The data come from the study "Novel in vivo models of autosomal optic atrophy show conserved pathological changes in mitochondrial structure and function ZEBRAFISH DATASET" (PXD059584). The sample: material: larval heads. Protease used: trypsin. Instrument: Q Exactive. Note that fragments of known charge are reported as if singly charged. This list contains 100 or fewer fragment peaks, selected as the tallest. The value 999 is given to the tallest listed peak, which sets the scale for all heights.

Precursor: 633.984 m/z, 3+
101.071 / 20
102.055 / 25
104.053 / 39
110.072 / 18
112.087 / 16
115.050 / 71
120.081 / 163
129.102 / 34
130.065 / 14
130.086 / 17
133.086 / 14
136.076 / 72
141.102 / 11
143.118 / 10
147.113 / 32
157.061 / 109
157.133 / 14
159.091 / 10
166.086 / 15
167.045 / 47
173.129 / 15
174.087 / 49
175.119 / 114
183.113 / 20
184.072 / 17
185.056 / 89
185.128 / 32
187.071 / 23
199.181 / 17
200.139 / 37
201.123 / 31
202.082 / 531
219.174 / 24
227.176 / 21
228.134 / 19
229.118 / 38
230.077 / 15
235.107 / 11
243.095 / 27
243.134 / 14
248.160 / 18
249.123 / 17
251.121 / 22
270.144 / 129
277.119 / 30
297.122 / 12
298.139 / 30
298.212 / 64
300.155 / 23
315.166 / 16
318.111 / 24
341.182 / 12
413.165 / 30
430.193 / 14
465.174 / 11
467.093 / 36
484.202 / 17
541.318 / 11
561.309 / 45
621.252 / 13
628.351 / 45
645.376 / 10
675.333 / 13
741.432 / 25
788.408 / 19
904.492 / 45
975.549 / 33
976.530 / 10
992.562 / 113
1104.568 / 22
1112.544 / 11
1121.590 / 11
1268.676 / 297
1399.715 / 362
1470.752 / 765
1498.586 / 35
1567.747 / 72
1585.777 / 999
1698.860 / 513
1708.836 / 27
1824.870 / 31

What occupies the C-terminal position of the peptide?
R = arginine.

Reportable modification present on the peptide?
The answer is no.

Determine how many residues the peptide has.
16 residues in total.

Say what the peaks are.
102.055 = immonium E | 104.053 = immonium M | 112.087 = immonium R-NH3 | 120.081 = immonium F | 136.076 = immonium Y | 173.129 = int IS-CO | 174.087 = a2 | 175.119 = y1 | 183.113 = int IS-H2O | 184.072 = b2-H2O | 185.056 = b2-NH3 | 187.071 = int DA | 200.139 = int NI-CO | 201.123 = int IS | 202.082 = b2 | 228.134 = int NI | 229.118 = int ID | 235.107 = int AY | 249.123 = int FE-CO | 277.119 = int FE | 298.139 = b3-NH3 | 300.155 = int IDA | 315.166 = b3 | 318.111 = int DAM | 413.165 = b4-NH3 | 430.193 = b4 | 484.202 = b5-NH3 | 541.318 = y4-NH3 | 561.309 = y9++ | 628.351 = y5-NH3 | 645.376 = y5 | 741.432 = y6-NH3 | 904.492 = y7-NH3 | 992.562 = y8 | 1268.676 = y10 | 1399.715 = y11 | 1470.752 = y12 | 1585.777 = y13 | 1698.860 = y14

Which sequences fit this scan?
SNIDAMFEAYISNLRR
Certainty: 99%

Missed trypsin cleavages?
Yes; the enzyme missed 1, after R15.

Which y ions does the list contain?
y1, y5, y8, y9, y10, y11, y12, y13 and y14.

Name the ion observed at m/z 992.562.
m/z 992.562 is identified as y8, representing the last 8 residues (AYISNLRR), charge 1+.

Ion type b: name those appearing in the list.
b2, b3 and b4.